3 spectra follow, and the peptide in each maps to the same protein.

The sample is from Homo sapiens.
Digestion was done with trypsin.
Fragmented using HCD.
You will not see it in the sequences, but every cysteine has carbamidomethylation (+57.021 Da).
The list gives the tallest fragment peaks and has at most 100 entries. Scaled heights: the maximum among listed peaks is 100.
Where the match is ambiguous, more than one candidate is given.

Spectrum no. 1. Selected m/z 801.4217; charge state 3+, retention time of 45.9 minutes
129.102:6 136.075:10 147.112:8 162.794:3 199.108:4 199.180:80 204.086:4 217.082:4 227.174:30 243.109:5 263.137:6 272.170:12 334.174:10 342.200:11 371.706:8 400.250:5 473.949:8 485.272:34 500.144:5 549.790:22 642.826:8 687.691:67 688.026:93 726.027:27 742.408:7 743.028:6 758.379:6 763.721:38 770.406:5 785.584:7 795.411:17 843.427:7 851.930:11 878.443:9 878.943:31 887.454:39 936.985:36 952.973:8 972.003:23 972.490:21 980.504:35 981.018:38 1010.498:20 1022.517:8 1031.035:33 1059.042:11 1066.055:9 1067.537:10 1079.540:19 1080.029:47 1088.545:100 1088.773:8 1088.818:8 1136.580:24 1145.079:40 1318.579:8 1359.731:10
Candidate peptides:
- ILDTSVAYVRGEENLAGWRPR	0.99
Labelled peaks: [(272.170, "y2"), (742.408, "y6"), (371.706, "y6²⁺"), (485.272, "y8²⁺"), (549.790, "y9²⁺"), (642.826, "y11²⁺"), (770.406, "y13²⁺"), (851.930, "y14²⁺"), (887.454, "y15²⁺"), (936.985, "y16²⁺"), (980.504, "y17²⁺"), (1031.035, "y18²⁺"), (687.691, "y18³⁺"), (1088.545, "y19²⁺"), (726.027, "y19³⁺"), (1145.079, "y20²⁺"), (763.721, "y20³⁺"), (227.174, "b2"), (342.200, "b3"), (1066.055, "b19²⁺"), (843.427, "y14-NH3²⁺"), (878.443, "y15-H2O²⁺"), (878.943, "y15-NH3²⁺"), (972.003, "y17-NH3²⁺"), (1022.517, "y18-NH3²⁺"), (1079.540, "y19-H2O²⁺"), (1080.029, "y19-NH3²⁺"), (1136.580, "y20-NH3²⁺"), (199.180, "a2"), (795.411, "parent-H2O³⁺"), (217.082, "internal-DT"), (263.137, "internal-YV"), (334.174, "internal-VAY"), (136.075, "immonium Y"), (688.026, "y18³⁺ iso1")]

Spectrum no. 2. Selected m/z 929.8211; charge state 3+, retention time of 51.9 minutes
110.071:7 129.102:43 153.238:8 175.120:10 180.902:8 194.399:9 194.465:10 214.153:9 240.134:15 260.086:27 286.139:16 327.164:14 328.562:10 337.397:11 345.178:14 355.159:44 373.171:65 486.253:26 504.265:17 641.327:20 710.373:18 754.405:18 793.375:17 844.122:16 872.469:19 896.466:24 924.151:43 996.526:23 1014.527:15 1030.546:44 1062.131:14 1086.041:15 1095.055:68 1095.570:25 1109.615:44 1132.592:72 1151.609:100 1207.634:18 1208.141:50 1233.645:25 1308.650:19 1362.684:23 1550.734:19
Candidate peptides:
- GDSLILEHQWELEKLELLHEVEK	0.99
Labelled peaks: [(504.265, "y4"), (641.327, "y5"), (754.405, "y6"), (996.526, "y8"), (1109.615, "y9"), (1030.546, "y16²⁺"), (1095.055, "y17²⁺"), (1151.609, "y18²⁺"), (1208.141, "y19²⁺"), (872.469, "y21³⁺"), (260.086, "b3"), (373.171, "b4"), (486.253, "b5"), (1550.734, "b13"), (896.466, "b15²⁺"), (129.102, "y1-H2O"), (1086.041, "y17-H2O²⁺"), (355.159, "b4-H2O"), (710.373, "b7-H2O"), (345.178, "a4"), (924.151, "parent-NH3³⁺"), (110.071, "immonium H")]

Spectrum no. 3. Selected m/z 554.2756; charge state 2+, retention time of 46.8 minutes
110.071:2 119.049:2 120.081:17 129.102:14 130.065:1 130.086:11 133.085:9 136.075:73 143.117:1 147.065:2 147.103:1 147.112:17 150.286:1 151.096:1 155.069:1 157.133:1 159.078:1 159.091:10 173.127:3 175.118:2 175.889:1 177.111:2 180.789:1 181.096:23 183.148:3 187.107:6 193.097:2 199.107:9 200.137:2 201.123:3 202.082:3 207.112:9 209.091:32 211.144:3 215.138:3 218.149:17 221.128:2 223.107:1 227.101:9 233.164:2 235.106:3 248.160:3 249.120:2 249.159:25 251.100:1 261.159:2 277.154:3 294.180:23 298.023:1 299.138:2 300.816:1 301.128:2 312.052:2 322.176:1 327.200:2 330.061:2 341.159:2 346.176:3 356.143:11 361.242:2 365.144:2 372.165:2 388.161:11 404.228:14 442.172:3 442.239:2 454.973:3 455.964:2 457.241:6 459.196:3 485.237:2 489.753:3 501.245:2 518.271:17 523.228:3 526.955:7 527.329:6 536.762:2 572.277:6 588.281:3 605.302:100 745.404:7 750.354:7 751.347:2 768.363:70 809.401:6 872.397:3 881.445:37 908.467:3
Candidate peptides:
- EPLYSNWAK	0.99
Labelled peaks: [(147.112, "y1"), (218.149, "y2"), (404.228, "y3"), (518.271, "y4"), (605.302, "y5"), (768.363, "y6"), (881.445, "y7"), (489.753, "y8²⁺"), (227.101, "b2"), (129.102, "y1-H2O"), (130.086, "y1-NH3"), (200.137, "y2-H2O"), (201.123, "y2-NH3"), (501.245, "y4-NH3"), (588.281, "y5-NH3"), (750.354, "y6-H2O"), (209.091, "b2-H2O"), (322.176, "b3-H2O"), (485.237, "b4-H2O"), (872.397, "b7-H2O"), (199.107, "a2"), (183.148, "internal-PL-CO"), (202.082, "internal-SN"), (211.144, "internal-PL"), (223.107, "internal-YS-CO"), (249.159, "internal-LY-CO"), (251.100, "internal-YS"), (277.154, "internal-LY"), (301.128, "internal-NW"), (365.144, "internal-YSN"), (372.165, "internal-NWA"), (388.161, "internal-SNW"), (459.196, "internal-SNWA"), (136.075, "immonium Y"), (159.091, "immonium W")]

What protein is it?
Kinesin-like protein KIF1B (KIF1B, O60333).